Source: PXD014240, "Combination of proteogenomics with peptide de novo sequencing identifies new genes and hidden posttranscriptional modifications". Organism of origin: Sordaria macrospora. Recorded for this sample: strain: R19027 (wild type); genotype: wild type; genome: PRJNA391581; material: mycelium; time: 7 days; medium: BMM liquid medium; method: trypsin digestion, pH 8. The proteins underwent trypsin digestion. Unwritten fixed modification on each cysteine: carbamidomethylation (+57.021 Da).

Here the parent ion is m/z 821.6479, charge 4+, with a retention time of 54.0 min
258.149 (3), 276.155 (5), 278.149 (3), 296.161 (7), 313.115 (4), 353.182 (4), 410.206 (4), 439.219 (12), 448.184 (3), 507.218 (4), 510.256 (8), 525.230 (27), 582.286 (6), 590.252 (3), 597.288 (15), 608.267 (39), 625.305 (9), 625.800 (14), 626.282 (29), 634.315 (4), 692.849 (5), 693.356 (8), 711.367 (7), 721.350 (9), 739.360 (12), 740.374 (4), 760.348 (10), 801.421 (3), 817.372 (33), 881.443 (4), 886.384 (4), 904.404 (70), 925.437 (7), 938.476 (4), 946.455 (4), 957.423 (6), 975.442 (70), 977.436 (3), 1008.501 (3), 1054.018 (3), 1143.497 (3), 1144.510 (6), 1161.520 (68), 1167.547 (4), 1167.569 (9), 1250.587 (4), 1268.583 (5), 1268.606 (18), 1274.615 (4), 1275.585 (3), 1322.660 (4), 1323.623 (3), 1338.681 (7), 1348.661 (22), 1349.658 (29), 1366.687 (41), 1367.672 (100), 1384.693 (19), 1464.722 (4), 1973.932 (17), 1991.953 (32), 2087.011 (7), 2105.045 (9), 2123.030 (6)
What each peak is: 276.155 y2 +EK, 439.219 y3 +Y, 510.256 y4 +A, 597.288 y5 +S, 760.348 y6 +Y, 817.372 y7 +G, 904.404 y8 +S, 975.442 y9 +A, 1161.520 y10 +W, 1274.615 y11 +L, 353.182 b7 2+, 1384.693 b13, 692.849 b13 2+, 2123.030 b21, 925.437 b27 3+, 886.384 y8-H2O, 957.423 y9-H2O, 1143.497 y10-H2O, 801.421 b8-NH3, 938.476 b9-NH3, 1167.547 b11-NH3, 1268.606 b12-NH3, 634.315 b12-H2O 2+, 1366.687 b13-H2O, 1367.672 b13-NH3, 1464.722 b14-NH3, 946.455 b19-NH3 2+, 1991.953 b20-H2O, 2105.045 b21-H2O, 278.149 internal-PPT-H2O, 296.161 internal-PPT, 410.206 internal-PPTGG, 525.230 internal-PPTGGD, 693.356 b13 2+ isotope
Rank 1: QPAGITHLHNDTVPPTGGDTLWASGYSAYEK
Conf.: high
Chemical formula: C146H215N39O48 | Mass error: +1.3 ppm | Protein match: TauD/TfdA-like domain-containing protein (SMACR_12729, A0A8S8ZL79) | Protein's organism: Sordaria macrospora | Order taken from the database: Q1-H7, L8-V13, P14-T20, E30-K31